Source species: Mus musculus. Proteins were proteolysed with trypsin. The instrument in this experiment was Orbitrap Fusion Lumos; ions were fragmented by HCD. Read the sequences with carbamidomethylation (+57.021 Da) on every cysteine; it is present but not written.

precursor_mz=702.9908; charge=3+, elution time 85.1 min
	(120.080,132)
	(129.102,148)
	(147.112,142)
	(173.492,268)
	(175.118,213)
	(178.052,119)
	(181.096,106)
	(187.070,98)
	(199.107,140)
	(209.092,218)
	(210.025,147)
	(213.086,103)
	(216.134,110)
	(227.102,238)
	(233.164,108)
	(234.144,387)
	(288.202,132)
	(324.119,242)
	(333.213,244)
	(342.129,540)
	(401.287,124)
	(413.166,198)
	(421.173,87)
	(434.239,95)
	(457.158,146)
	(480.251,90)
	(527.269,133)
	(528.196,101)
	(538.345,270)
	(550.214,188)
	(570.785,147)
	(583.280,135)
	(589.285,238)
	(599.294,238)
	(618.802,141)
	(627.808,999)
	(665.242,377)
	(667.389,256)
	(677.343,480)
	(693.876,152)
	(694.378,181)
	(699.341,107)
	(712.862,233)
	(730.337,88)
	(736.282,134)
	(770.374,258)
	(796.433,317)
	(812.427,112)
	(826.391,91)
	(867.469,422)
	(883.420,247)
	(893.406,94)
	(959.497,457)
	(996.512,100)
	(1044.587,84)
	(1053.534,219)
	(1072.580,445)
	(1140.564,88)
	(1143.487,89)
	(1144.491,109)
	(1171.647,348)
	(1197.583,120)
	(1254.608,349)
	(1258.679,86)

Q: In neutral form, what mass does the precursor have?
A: 2105.951 Da, from (m/z − 1.00728) × 3.

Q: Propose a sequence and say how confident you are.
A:
- EPDPEDAVGGSGEAEEHLIR	99%

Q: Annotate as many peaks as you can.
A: y1 at 175.118, int(DA) at 187.070, a2 at 199.107, b2-H2O at 209.092, int(PD) at 213.086, b2 at 227.102, y2 at 288.202, b3-H2O at 324.119, b3 at 342.129, y3 at 401.287, int(PEDA) at 413.166, b4-H2O at 421.173, y7²⁺ at 434.239, int(DPED) at 457.158, y9²⁺ at 527.269, y4 at 538.345, b5-H2O at 550.214, y10²⁺ at 570.785, y17³⁺ at 589.285, y11²⁺ at 599.294, y12-H2O²⁺ at 618.802, y12²⁺ at 627.808, b6-H2O at 665.242, y5 at 667.389, y13²⁺ at 677.343, y14²⁺ at 712.862, b7-H2O at 736.282, y15²⁺ at 770.374, y6 at 796.433, y7 at 867.469, y17²⁺ at 883.420, y8 at 996.512, y9 at 1053.534, y10 at 1140.564, y11 at 1197.583, y12 at 1254.608